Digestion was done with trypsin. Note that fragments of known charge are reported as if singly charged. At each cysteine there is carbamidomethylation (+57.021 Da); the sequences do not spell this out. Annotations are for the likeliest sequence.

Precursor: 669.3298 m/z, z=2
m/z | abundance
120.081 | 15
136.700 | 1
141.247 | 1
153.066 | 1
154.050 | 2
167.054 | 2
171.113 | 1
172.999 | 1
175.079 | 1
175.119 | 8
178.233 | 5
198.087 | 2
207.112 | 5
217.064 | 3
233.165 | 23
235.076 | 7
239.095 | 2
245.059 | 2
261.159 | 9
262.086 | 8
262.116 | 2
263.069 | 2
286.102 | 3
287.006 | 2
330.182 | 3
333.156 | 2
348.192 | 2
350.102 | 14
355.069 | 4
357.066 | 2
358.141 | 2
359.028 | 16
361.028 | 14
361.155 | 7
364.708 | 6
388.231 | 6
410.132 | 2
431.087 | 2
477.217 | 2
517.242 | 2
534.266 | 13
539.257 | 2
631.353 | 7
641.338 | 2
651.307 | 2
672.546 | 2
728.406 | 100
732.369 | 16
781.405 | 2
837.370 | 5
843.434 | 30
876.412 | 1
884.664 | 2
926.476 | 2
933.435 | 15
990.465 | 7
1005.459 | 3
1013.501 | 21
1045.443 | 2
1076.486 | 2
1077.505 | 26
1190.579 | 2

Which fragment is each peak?
175.119 y1 +R; 388.231 y4 +AAA; 631.353 y7 +GSV; 728.406 y8 +P; 364.708 y8++; 843.434 y9 +D; 990.465 y10 +M[Oxidation]; 1077.505 y11 +S; 539.257 y11++; 1190.579 y12 +L; 261.159 b2 +FL; 348.192 b3 +S; 926.476 y10-CH4SO; 1013.501 y11-CH4SO; 330.182 b3-H2O; 477.217 b4-H2O; 233.165 a2; 171.113 internal VA; 217.064 internal SM[Oxidation]-H2O; 235.076 internal SM[Oxidation]; 263.069 internal M[Oxidation]D; 350.102 internal SM[Oxidation]D; 120.081 imm(F)

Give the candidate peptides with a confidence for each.
1) FLSM[Oxidation]DPGSVAAAR [near certain]